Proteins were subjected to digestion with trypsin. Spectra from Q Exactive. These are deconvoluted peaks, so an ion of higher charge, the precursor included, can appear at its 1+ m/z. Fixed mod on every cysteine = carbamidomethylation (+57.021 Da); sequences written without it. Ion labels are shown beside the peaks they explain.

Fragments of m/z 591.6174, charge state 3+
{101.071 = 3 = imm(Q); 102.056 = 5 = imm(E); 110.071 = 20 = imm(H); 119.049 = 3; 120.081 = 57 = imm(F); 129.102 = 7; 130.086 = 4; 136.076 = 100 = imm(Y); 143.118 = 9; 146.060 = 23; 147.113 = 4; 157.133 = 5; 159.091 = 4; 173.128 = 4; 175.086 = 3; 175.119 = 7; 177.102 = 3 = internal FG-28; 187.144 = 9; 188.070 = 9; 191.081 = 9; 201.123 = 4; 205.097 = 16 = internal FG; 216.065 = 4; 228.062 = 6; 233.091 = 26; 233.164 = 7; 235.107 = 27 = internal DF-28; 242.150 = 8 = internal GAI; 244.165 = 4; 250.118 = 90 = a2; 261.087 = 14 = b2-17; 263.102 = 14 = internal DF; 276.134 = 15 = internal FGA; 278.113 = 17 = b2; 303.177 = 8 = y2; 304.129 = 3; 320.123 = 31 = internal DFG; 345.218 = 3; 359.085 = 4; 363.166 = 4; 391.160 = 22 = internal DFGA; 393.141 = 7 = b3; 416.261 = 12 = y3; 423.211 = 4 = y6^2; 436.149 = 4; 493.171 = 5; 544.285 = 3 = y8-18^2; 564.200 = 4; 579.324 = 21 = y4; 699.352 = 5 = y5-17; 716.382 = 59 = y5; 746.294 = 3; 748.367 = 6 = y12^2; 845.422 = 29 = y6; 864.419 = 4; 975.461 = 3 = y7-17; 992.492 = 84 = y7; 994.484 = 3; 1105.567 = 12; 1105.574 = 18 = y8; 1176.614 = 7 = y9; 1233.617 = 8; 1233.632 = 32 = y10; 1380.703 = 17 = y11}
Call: NYDFGAIFEHYLRQ (confidence 99%)
PTMs: none; Molecular formula: C83H113N21O23; Theoretical neutral mass: 1771.8318 Da; Matched intensity: 78%; Bonds covered: 11 of 13; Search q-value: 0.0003; Observed mass: 1771.830 Da